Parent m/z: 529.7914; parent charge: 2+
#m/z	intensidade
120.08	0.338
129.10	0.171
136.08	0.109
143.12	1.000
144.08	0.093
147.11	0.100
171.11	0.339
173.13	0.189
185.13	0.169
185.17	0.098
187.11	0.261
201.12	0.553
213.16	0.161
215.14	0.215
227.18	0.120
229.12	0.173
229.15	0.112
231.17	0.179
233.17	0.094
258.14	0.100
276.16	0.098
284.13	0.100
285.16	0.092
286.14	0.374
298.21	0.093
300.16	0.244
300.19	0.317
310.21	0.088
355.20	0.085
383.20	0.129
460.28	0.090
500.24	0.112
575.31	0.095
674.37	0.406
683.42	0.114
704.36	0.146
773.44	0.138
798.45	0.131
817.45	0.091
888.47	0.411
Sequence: GLDVVDAIEK (prob. 99%)
Molecular formula: C46H79N11O17; Theoretical neutral mass: 1057.5655 Da; Mass error: +2.6 ppm; Explained intensity: 41%; Protein match: Peptidyl-prolyl cis-trans isomerase (ppiab, Q6PC53); Location: 135-144; Organism: Danio rerio; Measured neutral mass: 1057.568 Da; Residues whose order the peaks leave open: G1-L2, V5-D6, A7-I8
Peak labels:
147.11: y1
276.16: y2
460.28: y4
674.37: y6
773.44: y7
888.47: y8
171.11: b2
286.14: b3
129.10: y1-H2O
143.12: a2
258.14: a3

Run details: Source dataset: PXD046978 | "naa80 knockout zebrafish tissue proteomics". Sampled organism(s): Danio rerio. Experimental condition: material: gut; genotype: wild type. Proteolysis: trypsin. The fragmentation method was HCD, and the measurements were made on Orbitrap Exploris 480.